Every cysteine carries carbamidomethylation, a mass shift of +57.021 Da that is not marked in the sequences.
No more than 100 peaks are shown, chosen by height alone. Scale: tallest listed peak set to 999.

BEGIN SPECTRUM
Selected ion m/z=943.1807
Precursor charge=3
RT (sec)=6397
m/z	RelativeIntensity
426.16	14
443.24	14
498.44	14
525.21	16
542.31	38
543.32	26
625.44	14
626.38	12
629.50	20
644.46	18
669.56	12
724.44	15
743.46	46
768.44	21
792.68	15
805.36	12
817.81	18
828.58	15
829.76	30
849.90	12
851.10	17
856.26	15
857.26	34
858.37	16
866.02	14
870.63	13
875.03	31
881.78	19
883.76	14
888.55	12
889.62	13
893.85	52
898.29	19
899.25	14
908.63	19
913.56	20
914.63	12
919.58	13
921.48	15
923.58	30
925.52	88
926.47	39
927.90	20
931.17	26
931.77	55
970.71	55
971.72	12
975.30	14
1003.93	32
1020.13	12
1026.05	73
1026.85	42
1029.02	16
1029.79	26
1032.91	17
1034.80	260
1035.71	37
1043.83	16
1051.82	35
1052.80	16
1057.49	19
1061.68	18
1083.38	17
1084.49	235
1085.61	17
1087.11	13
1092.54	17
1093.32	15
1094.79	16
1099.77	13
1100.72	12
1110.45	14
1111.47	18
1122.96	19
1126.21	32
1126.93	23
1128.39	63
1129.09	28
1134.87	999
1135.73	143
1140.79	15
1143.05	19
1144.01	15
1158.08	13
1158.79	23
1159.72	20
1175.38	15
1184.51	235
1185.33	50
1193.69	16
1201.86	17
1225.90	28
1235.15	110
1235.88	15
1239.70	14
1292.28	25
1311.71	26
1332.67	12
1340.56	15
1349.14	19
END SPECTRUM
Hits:
- MGGNTVTVQNLEVVQVDTENKVILVK - 99%
Modifications: none; Theoretical neutral mass: 2826.5161 Da; Precursor mass error: +1.5 ppm; Matched intensity: 54%; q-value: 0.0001; Organism: Staphylococcus aureus; Measured neutral mass: 2826.520 Da; Residues the ladder does not order: M1-T5, E12-Q15, D17-K21, V22-K26
Labelled peaks: 1158.79 is y10, 629.50 is y11^2, 857.26 is y15^2, 913.56 is y16^2, 970.71 is y17^2, 1034.80 is y18^2, 1084.49 is y19^2, 1134.87 is y20^2, 1184.51 is y21^2, 1129.09 is b21^2, 925.52 is y8-NH3, 542.31 is b6-H2O, 1235.15 is b23^2 or y22^2, 926.47 is y8-NH3 M+1, 1159.72 is y10 M+1

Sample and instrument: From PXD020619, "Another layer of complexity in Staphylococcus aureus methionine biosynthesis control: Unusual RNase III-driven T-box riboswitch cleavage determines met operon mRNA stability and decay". The biological source of the sample is Staphylococcus aureus subsp. aureus str. Newman. The digestion used trypsin. MS2 fragmentation method: CID. MS2 resolution: low (0.5 m/z tolerance).